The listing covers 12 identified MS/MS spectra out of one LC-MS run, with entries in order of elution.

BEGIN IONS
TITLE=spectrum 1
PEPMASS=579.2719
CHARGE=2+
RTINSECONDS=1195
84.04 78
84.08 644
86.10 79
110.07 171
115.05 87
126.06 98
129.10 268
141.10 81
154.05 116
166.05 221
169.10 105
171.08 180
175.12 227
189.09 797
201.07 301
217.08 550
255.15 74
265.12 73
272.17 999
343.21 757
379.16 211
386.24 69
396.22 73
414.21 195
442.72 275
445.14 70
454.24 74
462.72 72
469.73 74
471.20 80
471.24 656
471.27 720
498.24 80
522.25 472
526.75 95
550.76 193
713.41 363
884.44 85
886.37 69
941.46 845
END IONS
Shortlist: {"SEC[Nethylmaleimide]K[GG]QAPR": "confident, 99%"}
Species: Caenorhabditis elegans
Measured neutral mass: 1156.529 Da
Fragment assignments: immonium E-H2O 84.04, int. AP-CO 141.10, int. AP 169.10, y1 175.12, a2 189.09, b2 217.08, y2-NH3 255.15, y2 272.17, y3 343.21, b3 445.14, y4-NH3 454.24, y6-NH3++ 462.72, int. C[Nethylmaleimide]K[GG] 471.20, y6++ 471.24, y4 471.27, y7-H2O++ 526.75, y5 713.41, b6 886.37, y6 941.46

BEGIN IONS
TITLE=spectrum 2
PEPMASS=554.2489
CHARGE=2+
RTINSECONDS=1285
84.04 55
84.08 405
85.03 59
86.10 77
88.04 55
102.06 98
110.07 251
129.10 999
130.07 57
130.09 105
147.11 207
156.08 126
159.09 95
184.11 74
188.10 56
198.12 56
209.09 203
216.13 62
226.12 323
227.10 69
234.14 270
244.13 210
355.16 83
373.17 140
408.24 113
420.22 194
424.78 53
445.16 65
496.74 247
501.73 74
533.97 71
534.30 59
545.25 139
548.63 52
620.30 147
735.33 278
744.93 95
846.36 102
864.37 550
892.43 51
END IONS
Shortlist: {"DKEDAEWSK": "fairly confident, 90%"}
Measured neutral mass: 1106.483 Da
Fragment assignments: immonium E-H2O 84.04, immonium K-NH3 84.08, a1 88.04, immonium E 102.06, y1-H2O 129.10, y1-NH3 130.09, y1 147.11, immonium W 159.09, a2 216.13, b2-H2O 226.12, b2-NH3 227.10, y2 234.14, b2 244.13, b3-H2O 355.16, b3 373.17, y3 420.22, int. EDAE 445.16, y8++ 496.74, p-H2O++ 545.25, y5 620.30, y6 735.33, y7-H2O 846.36, y7 864.37

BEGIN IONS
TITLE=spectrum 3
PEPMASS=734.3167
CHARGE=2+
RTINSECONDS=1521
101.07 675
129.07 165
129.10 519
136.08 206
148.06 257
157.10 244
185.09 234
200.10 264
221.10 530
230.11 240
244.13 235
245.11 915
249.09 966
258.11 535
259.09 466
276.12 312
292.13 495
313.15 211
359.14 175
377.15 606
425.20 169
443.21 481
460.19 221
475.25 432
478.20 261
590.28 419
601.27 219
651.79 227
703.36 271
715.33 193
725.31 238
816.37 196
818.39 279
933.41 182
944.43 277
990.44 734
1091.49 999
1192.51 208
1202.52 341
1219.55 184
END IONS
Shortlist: {"M[Oxidation]TQTGDDLDKAQE": "confident, 99%"}
Species: Caenorhabditis elegans
Measured neutral mass: 1466.619 Da
Fragment assignments: immonium Q 101.07, y1 148.06, b2-CH4SO 185.09, int. AQ 200.10, a2 221.10, int. TQ 230.11, int. DK 244.13, b2 249.09, y2-H2O 258.11, y2-NH3 259.09, y2 276.12, b3-CH4SO 313.15, b3-H2O 359.14, b3 377.15, b4-H2O 460.19, y4 475.25, b4 478.20, y5 590.28, y11-H2O++ 601.27, b12-H2O++ 651.79, y6 703.36, p-H2O++ 725.31, y7 818.39, y8 933.41, y9 990.44, y10 1091.49, b11 1192.51, y11-NH3 1202.52, y11 1219.55

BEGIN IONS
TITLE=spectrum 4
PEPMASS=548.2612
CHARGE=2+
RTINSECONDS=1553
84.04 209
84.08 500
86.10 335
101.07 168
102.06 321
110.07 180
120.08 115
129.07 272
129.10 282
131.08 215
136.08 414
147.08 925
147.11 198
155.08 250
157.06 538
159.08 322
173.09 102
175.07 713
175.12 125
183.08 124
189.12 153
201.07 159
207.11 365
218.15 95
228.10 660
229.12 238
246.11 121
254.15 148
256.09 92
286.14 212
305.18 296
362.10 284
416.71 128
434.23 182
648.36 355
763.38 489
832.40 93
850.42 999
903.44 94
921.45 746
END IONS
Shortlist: {"SSASDTLESAK": "confident, 99%"}
Species: Caenorhabditis elegans
Measured neutral mass: 1094.508 Da
Fragment assignments: immonium E-H2O 84.04, immonium K-NH3 84.08, immonium L/I 86.10, immonium E 102.06, y1-H2O 129.10, int. SA-CO 131.08, a2 147.08, y1 147.11, b2-H2O 157.06, int. SA 159.08, b2 175.07, y2 218.15, b3-H2O 228.10, b3 246.11, y3 305.18, y8-H2O++ 416.71, y4 434.23, y6 648.36, y7 763.38, y8-H2O 832.40, y8 850.42, y9-H2O 903.44, y9 921.45

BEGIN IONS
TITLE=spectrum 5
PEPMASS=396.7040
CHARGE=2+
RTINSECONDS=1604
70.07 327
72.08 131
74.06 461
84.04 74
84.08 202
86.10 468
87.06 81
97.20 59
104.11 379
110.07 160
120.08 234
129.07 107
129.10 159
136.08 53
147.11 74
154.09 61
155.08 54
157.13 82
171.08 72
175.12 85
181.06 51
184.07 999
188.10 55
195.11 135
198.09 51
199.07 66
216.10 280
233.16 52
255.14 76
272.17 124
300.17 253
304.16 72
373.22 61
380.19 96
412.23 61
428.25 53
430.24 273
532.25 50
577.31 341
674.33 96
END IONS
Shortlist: {"TNFGTPR": "confident, 99%"}
Species: Caenorhabditis elegans
Measured neutral mass: 791.393 Da
Fragment assignments: immonium P 70.07, a1 74.06, immonium N 87.06, immonium F 120.08, y1 175.12, a2 188.10, b2-H2O 198.09, b2-NH3 199.07, b2 216.10, y2-NH3 255.14, y2 272.17, y3 373.22, y4-H2O 412.23, y4 430.24, y5 577.31, y6-NH3 674.33

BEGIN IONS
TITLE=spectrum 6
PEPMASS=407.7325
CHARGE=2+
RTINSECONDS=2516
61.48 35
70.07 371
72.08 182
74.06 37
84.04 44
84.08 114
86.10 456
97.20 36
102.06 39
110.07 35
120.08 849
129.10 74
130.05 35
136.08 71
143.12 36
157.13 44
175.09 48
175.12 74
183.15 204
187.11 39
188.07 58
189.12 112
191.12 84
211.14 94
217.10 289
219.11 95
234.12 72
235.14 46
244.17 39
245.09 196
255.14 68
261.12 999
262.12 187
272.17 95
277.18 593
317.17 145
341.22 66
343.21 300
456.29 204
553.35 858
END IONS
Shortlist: {"FNPIAPR": "confident, 99%"}
Measured neutral mass: 813.450 Da
Fragment assignments: immonium P 70.07, immonium L/I 86.10, immonium F 120.08, y1 175.12, int. PI-CO 183.15, int. PI 211.14, a2 234.12, b2-NH3 245.09, y2-NH3 255.14, b2 262.12, y2 272.17, y5++ 277.18, y3 343.21, y4 456.29, y5 553.35

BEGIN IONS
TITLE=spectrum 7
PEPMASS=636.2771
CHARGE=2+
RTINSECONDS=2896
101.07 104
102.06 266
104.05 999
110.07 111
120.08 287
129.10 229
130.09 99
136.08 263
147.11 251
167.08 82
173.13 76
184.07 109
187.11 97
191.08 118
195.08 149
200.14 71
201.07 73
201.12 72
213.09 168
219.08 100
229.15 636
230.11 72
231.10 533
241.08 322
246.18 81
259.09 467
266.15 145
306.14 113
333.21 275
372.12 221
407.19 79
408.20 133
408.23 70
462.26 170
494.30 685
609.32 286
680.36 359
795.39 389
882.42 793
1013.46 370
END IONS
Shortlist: {"EEMSDAFESVK": "confident, 99%"}
Species: Caenorhabditis elegans
Measured neutral mass: 1270.540 Da
Fragment assignments: a1 102.06, immonium M 104.05, immonium F 120.08, y1-H2O 129.10, y1-NH3 130.09, y1 147.11, int. SV 187.11, int. MS-CO 191.08, int. MS-H2O 201.07, int. MS 219.08, y2-NH3 229.15, a2 231.10, b2-H2O 241.08, y2 246.18, b2 259.09, y3 333.21, b3-H2O 372.12, y4 462.26, y5 609.32, y6 680.36, y7 795.39, y8 882.42, y9 1013.46

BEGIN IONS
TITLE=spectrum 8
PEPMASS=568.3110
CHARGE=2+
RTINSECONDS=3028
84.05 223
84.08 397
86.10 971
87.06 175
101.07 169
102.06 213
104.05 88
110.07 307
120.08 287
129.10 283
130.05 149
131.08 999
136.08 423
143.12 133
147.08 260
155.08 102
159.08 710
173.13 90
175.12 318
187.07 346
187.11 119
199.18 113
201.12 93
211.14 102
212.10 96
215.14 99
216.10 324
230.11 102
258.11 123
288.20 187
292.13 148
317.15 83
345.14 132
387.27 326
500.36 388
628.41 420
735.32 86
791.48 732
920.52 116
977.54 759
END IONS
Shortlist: {"SAGEYQIVIR": "confident, 99%"}
Species: Caenorhabditis elegans
Measured neutral mass: 1134.607 Da
Fragment assignments: immonium E-H2O 84.05, immonium L/I 86.10, immonium Q 101.07, immonium E 102.06, a2 131.08, immonium Y 136.08, b2 159.08, y1 175.12, int. GE 187.07, b3 216.10, int. AGE 258.11, y2 288.20, int. YQ 292.13, a4 317.15, b4 345.14, y3 387.27, y4 500.36, y5 628.41, y6 791.48, y7 920.52, y8 977.54

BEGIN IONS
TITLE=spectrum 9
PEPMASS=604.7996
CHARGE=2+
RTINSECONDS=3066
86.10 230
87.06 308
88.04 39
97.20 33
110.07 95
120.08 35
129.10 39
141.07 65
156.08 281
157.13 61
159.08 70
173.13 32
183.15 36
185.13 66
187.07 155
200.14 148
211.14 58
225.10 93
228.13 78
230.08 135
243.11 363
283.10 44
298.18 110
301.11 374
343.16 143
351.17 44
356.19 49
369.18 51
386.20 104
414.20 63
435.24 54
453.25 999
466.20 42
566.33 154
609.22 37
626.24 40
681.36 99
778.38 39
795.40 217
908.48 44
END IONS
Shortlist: {"ADNLNDIPLSH": "confident, 99%"}
Species: Caenorhabditis elegans
Measured neutral mass: 1207.585 Da
Fragment assignments: immonium L/I 86.10, immonium N 87.06, immonium D 88.04, immonium H 110.07, y1 156.08, a2 159.08, int. IP-CO 183.15, b2 187.07, int. NL-CO 200.14, int. IP 211.14, y2-H2O 225.10, int. NL 228.13, int. DN 230.08, y2 243.11, b3-H2O 283.10, int. PLS 298.18, b3 301.11, int. DNL 343.16, y3 356.19, a4 386.20, b4 414.20, y4-H2O 435.24, y4 453.25, y5 566.33, b6-NH3 626.24, y6 681.36, y7-NH3 778.38, y7 795.40, y8 908.48

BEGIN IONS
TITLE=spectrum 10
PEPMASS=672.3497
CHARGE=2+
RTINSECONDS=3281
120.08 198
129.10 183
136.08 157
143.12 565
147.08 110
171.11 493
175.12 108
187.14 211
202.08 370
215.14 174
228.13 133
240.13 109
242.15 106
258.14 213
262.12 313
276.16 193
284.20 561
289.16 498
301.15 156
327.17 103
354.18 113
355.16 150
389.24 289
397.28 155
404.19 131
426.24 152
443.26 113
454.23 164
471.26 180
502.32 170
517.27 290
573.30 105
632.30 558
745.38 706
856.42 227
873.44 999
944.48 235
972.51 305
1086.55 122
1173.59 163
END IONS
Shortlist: {"GLSNVQIDLDNR": "confident, 99%"}
Species: Caenorhabditis elegans
Measured neutral mass: 1342.685 Da
Fragment assignments: a2 143.12, b2 171.11, y1 175.12, int. SN 202.08, int. VQ 228.13, b3-H2O 240.13, int. QI 242.15, b3 258.14, y2 289.16, int. SNV 301.15, b4-H2O 354.18, b4-NH3 355.16, y3 404.19, a5 443.26, b5-NH3 454.23, b5 471.26, y4 517.27, y5 632.30, y6 745.38, y7-NH3 856.42, y7 873.44, y8 972.51, y9 1086.55, y10 1173.59

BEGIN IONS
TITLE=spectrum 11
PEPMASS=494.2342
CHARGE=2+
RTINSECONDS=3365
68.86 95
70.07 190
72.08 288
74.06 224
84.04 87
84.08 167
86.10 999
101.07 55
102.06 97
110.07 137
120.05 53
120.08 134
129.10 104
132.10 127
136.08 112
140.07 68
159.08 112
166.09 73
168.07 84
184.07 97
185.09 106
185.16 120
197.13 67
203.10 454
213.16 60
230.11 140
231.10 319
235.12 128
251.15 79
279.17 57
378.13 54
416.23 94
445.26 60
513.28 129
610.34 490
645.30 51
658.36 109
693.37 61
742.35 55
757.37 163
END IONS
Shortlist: {"TEM[Oxidation]PPHLF": "confident, 99%"}
Measured neutral mass: 986.454 Da
Fragment assignments: immonium P 70.07, a1 74.06, immonium E-H2O 84.04, immonium L/I 86.10, immonium E 102.06, immonium H 110.07, immonium F 120.08, y1 166.09, a2 203.10, b2 231.10, int. PH 235.12, int. HL 251.15, y2 279.17, b3 378.13, y3 416.23, int. PPHL 445.26, y4 513.28, y5 610.34, b6-CH4SO 645.30, y6-CH4SO 693.37, y6 757.37

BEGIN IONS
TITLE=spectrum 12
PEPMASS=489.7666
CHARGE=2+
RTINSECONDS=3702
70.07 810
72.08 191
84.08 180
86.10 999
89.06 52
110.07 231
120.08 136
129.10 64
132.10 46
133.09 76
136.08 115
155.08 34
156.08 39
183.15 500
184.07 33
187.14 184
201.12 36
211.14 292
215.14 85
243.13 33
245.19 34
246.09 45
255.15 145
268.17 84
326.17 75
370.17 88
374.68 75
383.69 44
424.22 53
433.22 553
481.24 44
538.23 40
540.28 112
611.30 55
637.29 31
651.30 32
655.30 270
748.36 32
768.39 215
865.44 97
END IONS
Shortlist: {"LPLDGIDHV": "confident, 99%"}
Species: Caenorhabditis elegans
Measured neutral mass: 977.519 Da
Fragment assignments: immonium P 70.07, immonium V 72.08, immonium L/I 86.10, immonium H 110.07, a2 183.15, b2 211.14, y2 255.15, int. PLD 326.17, y3 370.17, y8-H2O++ 424.22, y8++ 433.22, y5 540.28, int. PLDGID 611.30, y6-H2O 637.29, y6 655.30, y7 768.39, y8 865.44

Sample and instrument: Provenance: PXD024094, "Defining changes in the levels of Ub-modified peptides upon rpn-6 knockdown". Sample species: Caenorhabditis elegans. Study of how proteasome loss changes ubiquitinated peptides in young adult Caenorhabditis elegans. Day-5 adult worms were fed control vector RNAi or rpn-6 RNAi, and diGly-modified peptides were enriched and quantified label-free. Sample conditions: material: whole worms; genotype: wild type; time: day 5 of adulthood; extract: diGly (K-ε-GG) peptide enrichment; treatment: vector RNAi (control). Digestion was done with trypsin. Run on Q Exactive HF, fragmented with HCD.